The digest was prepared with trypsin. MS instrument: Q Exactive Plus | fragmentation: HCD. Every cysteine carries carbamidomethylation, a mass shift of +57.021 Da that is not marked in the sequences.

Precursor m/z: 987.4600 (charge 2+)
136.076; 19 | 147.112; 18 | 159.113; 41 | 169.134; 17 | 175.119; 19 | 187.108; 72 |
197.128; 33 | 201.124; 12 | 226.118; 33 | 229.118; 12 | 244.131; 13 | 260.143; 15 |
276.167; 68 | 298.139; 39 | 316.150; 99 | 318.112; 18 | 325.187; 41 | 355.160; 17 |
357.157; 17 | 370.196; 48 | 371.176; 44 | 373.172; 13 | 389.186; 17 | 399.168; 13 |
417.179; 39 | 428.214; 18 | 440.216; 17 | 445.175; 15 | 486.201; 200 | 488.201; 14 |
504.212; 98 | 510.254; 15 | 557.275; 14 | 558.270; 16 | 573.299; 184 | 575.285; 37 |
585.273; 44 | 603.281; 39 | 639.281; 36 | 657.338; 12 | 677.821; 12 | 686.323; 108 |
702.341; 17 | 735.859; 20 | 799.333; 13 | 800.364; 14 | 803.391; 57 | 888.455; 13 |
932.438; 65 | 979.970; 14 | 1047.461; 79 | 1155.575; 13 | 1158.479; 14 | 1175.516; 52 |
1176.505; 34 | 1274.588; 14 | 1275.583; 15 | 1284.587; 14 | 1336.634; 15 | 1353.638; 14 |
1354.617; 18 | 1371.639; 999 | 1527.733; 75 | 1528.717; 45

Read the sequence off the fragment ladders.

Charge 2+ and m/z 987.4600 put the neutral mass of the precursor at 1972.905 Da.

y series, read from the C-terminus, starting from water plus a proton (19.018):
y1 175.119: +156.101 = R
y2 276.167: +101.048 = T
y(n) 573.299: +297.132 = unidentified residues
y(n) 702.341: +129.042 = E
y(n) 803.391: +101.050 = T
y(n) 932.438: +129.047 = E
y(n) 1047.461: +115.023 = D
y(n) 1175.516: +128.055 = Q
y(n) 1274.588: +99.072 = V
y(n) 1371.639: +97.051 = P
y(n) 1527.733: +156.094 = a gap consistent with R, or G + V
Interval from the last y ion to the full peptide (MH+): 446.18 = unidentified residues

b series, N-terminal end first, starting from the mass of a proton (1.007):
b2 187.108: +186.101 = a gap consistent with S + V
b3 316.150: +129.042 = E
b5 504.212: +188.062 = a gap consistent with G + M, or S + T
b6 603.281: +99.069 = V

Across the two ladders, b 316.150 to the complement of y 1527.733: 131.04 = M
Across the two ladders, b 504.212 to the complement of y 1527.733: 57.02 = G

The steps fix (186.101 Da)EMGVPVQDETE(297.132 Da)TR, where a mass stands for residues that they leave open.

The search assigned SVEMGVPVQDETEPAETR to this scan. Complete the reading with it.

Gap 186.101 -> SV (186.100)
Gap 297.132 -> PAE (297.132)
Whole peptide: calculated 1972.905 Da, measured 1972.905.

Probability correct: 99%
Fragment ions:
159.113 a2
169.134 internal VP-CO
175.119 y1
187.108 b2
197.128 internal VP
201.124 internal VE-CO
229.118 internal VE
276.167 y2
298.139 b3-H2O
316.150 b3
318.112 internal EMG
325.187 internal PVQ
417.179 internal VEMG
440.216 internal PVQD
486.201 b5-H2O
504.212 b5
573.299 y5
575.285 a6
585.273 b6-H2O
603.281 b6
686.323 y12++
702.341 y6
735.859 y13++
803.391 y7
932.438 y8
1047.461 y9
1175.516 y10
1274.588 y11
1275.583 y11 13C
1353.638 y12-H2O
1354.617 y12-NH3
1371.639 y12
1527.733 y14